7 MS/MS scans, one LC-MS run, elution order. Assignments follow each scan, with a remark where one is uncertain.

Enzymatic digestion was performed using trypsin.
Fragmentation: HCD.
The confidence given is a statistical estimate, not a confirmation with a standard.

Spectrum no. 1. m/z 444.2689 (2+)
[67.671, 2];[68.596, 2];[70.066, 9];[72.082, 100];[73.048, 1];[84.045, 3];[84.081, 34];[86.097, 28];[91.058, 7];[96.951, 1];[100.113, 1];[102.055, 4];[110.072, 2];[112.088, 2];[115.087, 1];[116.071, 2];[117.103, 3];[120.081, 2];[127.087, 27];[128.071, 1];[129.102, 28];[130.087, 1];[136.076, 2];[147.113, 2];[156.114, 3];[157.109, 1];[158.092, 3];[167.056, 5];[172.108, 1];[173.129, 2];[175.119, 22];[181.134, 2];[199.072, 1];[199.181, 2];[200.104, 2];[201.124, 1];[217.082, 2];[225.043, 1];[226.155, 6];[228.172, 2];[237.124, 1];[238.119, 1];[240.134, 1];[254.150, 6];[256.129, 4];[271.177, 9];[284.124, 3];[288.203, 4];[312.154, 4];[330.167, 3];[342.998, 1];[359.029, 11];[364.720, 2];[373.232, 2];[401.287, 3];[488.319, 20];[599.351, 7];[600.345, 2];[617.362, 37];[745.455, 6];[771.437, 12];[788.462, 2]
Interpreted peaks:
m/z 175.12: y1 +R
m/z 288.20: y2 +I
m/z 401.29: y3 +I
m/z 488.32: y4 +S
m/z 617.36: y5 +E
m/z 788.46: y6 +K(carb)
m/z 271.18: b2 +VK(carb)
m/z 157.11: y1-H2O
m/z 158.09: y1-NH3
m/z 599.35: y5-H2O
m/z 771.44: y6-NH3
m/z 254.15: b2-NH3
m/z 173.13: internal SI-CO
m/z 199.07: internal ES-H2O
m/z 201.12: internal SI
m/z 217.08: internal ES
m/z 312.15: internal ESI-H2O
m/z 330.17: internal ESI
m/z 72.08: imm. V
m/z 84.05: imm. E-H2O
m/z 86.10: imm. L/I
m/z 102.06: imm. E
m/z 112.09: imm. R-NH3
Best hit: VK(carb)ESIIR
Conf.: medium
Other candidates: (carb)-VKESIIR [very low]
These differ only in where the modification sits.
Precursor neutral mass: 886.523 Da

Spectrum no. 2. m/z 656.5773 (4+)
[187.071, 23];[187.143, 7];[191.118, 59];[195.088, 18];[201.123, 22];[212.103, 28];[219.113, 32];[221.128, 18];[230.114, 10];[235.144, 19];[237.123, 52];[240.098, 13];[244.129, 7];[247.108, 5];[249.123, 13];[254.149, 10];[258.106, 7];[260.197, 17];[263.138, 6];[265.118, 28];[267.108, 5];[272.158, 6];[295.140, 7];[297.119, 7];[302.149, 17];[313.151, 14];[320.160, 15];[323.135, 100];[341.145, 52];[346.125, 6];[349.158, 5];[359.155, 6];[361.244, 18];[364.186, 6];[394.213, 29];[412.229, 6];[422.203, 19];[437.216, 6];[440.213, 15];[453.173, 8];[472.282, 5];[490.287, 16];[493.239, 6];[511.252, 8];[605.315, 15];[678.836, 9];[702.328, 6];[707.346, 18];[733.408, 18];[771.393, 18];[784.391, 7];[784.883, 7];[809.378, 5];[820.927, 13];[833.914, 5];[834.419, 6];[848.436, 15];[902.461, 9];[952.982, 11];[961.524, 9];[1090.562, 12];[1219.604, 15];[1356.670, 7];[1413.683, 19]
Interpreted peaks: no ion series assigned
Best hit: none found
Precursor neutral mass: 2622.280 Da

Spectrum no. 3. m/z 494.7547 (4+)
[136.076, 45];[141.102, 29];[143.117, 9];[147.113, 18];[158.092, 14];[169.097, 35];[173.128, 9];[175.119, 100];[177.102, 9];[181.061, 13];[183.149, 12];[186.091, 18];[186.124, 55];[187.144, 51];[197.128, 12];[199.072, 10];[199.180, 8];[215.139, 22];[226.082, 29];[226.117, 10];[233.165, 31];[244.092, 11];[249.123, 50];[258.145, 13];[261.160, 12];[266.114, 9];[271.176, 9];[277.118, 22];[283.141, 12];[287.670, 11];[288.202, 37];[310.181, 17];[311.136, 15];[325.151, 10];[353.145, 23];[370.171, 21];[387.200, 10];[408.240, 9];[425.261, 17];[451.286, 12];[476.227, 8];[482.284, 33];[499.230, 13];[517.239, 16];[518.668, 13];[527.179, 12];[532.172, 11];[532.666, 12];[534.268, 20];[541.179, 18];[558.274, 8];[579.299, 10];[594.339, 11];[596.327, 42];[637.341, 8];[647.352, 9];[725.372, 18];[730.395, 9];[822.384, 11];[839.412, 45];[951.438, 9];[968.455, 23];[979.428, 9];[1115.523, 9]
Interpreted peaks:
m/z 175.12: y1 +R
m/z 288.20: y2 +I
m/z 425.26: y3 +H
m/z 482.28: y4 +G
m/z 596.33: y5 +N
m/z 725.37: y6 +E
m/z 839.41: y7 +N
m/z 968.46: y8 +E
m/z 1115.52: y9 +F
m/z 387.20: b3 +(cam)-SNK
m/z 534.27: b4 +F
m/z 647.35: b5 +L
m/z 158.09: y1-NH3
m/z 271.18: y2-NH3
m/z 408.24: y3-NH3
m/z 579.30: y5-NH3
m/z 822.38: y7-NH3
m/z 370.17: b3-NH3
m/z 517.24: b4-NH3
m/z 730.40: b6-H2O
Best hit: (cam)-SNKFLTLFENENGHIR
Conf.: medium
Other candidates: SNK(cam)FLTLFENENGHIR [very low]
These differ only in where the modification sits.
Precursor neutral mass: 1974.990 Da

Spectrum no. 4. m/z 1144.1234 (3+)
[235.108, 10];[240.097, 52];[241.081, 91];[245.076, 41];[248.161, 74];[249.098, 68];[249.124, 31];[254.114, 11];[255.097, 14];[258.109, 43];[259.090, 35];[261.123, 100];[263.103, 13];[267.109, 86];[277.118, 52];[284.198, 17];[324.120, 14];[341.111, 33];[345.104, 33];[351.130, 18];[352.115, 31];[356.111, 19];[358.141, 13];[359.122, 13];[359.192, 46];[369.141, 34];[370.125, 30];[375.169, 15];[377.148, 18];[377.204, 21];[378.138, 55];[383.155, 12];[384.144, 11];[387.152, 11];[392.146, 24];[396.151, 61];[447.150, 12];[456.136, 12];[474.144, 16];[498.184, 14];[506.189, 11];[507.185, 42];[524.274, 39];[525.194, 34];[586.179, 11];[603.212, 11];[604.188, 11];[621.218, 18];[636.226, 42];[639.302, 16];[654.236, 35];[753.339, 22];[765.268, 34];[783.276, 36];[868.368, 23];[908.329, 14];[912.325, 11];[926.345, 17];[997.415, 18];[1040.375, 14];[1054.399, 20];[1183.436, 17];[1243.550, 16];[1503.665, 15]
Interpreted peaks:
m/z 248.16: y2 +TK
m/z 377.20: y3 +E
m/z 524.27: y4 +F
m/z 639.30: y5 +D
m/z 753.34: y6 +N
m/z 868.37: y7 +D
m/z 997.42: y8 +E
m/z 1243.55: y10 +VF
m/z 1503.67: y12 +PY
m/z 267.11: b2 +EH
m/z 396.15: b3 +E
m/z 525.19: b4 +E
m/z 263.10: b4++
m/z 654.24: b5 +E
m/z 783.28: b6 +E
m/z 392.15: b6++
m/z 926.35: b7 +E(me)
m/z 1054.40: b8 +Q
m/z 1183.44: b9 +E
m/z 359.19: y3-H2O
m/z 249.10: b2-H2O
m/z 378.14: b3-H2O
m/z 507.19: b4-H2O
m/z 636.23: b5-H2O
m/z 765.27: b6-H2O
m/z 908.33: b7-H2O
m/z 240.10: internal QE-H2O
m/z 241.08: internal EE-H2O
m/z 245.08: internal ED
m/z 249.12: internal FE-CO
m/z 258.11: internal QE
m/z 259.09: internal EE
m/z 261.12: internal PY
m/z 277.12: internal FE
m/z 341.11: internal DEN-H2O
m/z 345.10: internal DND
m/z 359.12: internal DEN
m/z 369.14: internal EQE-H2O
m/z 375.17: internal NPY
m/z 377.15: internal NDF
m/z 387.15: internal EQE
m/z 474.14: internal EDND
m/z 506.19: internal FEDN
Best hit: EHEEEEE(me)QEQEEDENPYVFEDNDFETK
Conf.: medium
Other candidates: EHEEEEEQE(me)QEEDENPYVFEDNDFETK [very low]
These differ only in where the modification sits.
Precursor neutral mass: 3429.348 Da

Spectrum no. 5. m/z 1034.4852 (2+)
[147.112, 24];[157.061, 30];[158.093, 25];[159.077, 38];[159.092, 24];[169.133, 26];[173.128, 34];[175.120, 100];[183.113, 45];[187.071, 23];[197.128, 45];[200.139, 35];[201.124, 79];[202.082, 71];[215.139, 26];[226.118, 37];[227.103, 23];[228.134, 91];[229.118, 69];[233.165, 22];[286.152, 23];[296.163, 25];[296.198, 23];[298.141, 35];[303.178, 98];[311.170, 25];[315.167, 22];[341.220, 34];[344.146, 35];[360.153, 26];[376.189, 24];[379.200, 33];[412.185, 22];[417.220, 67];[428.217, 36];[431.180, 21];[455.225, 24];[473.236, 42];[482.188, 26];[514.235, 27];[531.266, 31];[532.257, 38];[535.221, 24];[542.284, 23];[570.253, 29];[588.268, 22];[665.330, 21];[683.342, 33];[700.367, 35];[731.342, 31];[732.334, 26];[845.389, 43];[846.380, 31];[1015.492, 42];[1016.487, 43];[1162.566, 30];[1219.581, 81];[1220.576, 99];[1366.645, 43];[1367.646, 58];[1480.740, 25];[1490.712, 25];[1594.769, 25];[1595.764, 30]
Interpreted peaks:
m/z 175.12: y1 +R
m/z 303.18: y2 +Q
m/z 532.26: y4 +NN(deam)
m/z 732.33: y6 +AE
m/z 846.38: y7 +N
m/z 1016.49: y9 +GI
m/z 1220.58: y11 +GF
m/z 1367.65: y12 +F
m/z 1480.74: y13 +L
m/z 1595.76: y14 +D
m/z 159.08: b2 +AS
m/z 360.15: b4 +SN
m/z 473.24: b5 +L
m/z 588.27: b6 +D
m/z 158.09: y1-NH3
m/z 286.15: y2-NH3
m/z 455.23: b5-H2O
m/z 570.25: b6-H2O
m/z 683.34: b7-H2O
m/z 315.17: internal SNL
m/z 376.19: internal DLF
m/z 428.22: internal INAE
Best hit: ASSNLDLFGFGINAENN(deam)QR
Conf.: low
Other candidates: ASSNLDLFGFGINAEN(deam)NQR [very low]; ASSNLDLFGFGIN(deam)AENNQR [very low]
These differ only in where the modification sits.
Precursor neutral mass: 2066.956 Da

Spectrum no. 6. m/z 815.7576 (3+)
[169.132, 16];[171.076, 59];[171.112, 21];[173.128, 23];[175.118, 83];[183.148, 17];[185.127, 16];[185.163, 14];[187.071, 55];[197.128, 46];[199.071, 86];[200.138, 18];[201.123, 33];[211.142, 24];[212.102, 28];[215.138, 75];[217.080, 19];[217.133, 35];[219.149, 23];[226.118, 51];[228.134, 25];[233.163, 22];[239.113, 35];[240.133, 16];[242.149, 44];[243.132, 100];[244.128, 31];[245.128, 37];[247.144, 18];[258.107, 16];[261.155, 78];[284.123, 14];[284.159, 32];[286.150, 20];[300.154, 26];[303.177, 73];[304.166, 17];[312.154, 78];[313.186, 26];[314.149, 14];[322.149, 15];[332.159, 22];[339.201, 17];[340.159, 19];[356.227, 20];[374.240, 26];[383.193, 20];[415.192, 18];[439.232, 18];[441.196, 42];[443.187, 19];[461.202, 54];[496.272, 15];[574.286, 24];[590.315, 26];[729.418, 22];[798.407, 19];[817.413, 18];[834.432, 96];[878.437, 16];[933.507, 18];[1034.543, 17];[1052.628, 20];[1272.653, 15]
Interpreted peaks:
m/z 261.16: y2 +NK
m/z 374.24: y3 +I
m/z 590.32: y5 +SE
m/z 834.43: y7 +PF
m/z 933.51: y8 +V
m/z 1034.54: y9 +T
m/z 1272.65: y11 +TH
m/z 244.13: y2-NH3
m/z 356.23: y3-H2O
m/z 817.41: y7-NH3
Best hit: NGELELEKFITHTVPFSEINK
Conf.: fairly high
Backbone bonds with an ion: 7 of 20 | Precursor neutral mass: 2444.251 Da

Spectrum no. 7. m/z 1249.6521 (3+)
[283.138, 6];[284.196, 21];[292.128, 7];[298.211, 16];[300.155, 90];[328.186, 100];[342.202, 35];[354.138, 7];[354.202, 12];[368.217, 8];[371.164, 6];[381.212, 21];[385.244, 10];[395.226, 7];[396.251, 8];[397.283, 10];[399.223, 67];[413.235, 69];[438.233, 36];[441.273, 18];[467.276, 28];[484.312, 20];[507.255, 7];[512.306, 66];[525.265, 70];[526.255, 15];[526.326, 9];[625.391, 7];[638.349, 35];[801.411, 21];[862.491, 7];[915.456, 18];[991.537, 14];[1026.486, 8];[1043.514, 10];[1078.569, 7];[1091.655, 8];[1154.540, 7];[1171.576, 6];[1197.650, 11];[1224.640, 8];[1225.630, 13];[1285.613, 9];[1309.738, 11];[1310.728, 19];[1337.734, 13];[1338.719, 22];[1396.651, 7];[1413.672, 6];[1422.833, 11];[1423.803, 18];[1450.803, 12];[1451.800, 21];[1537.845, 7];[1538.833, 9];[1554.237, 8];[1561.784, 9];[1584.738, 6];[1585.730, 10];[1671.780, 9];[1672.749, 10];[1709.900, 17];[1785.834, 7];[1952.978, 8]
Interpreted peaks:
m/z 381.21: y3 +FSK
m/z 438.23: y4 +G
m/z 525.27: y5 +S
m/z 638.35: y6 +L
m/z 801.41: y7 +Y
m/z 915.46: y8 +N
m/z 1043.51: y9 +Q
m/z 1171.58: y10 +Q
m/z 1285.61: y11 +N
m/z 1413.67: y12 +Q
m/z 1585.73: y14 +GN(deam)
m/z 1672.75: y15 +S
m/z 1785.83: y16 +L
m/z 1561.78: y28++
m/z 328.19: b3 +VLD
m/z 441.27: b4 +L
m/z 512.31: b5 +A
m/z 625.39: b6 +I
m/z 1091.66: b10
m/z 507.26: y5-H2O
m/z 1026.49: y9-NH3
m/z 1154.54: y10-NH3
m/z 1396.65: y12-NH3
m/z 484.31: a5
m/z 283.14: internal PGQ
m/z 292.13: internal SGF
m/z 298.21: internal LAI
m/z 300.16: internal DLA
m/z 342.20: internal LDL
m/z 371.16: internal QNQ
m/z 413.24: internal LDLA
Best hit: VLDLAIPVNRPGQLQSFLLSGN(deam)QNQQNYLSGFSK
Conf.: fairly high
Backbone bonds with an ion: 18 of 33 | Precursor neutral mass: 3745.934 Da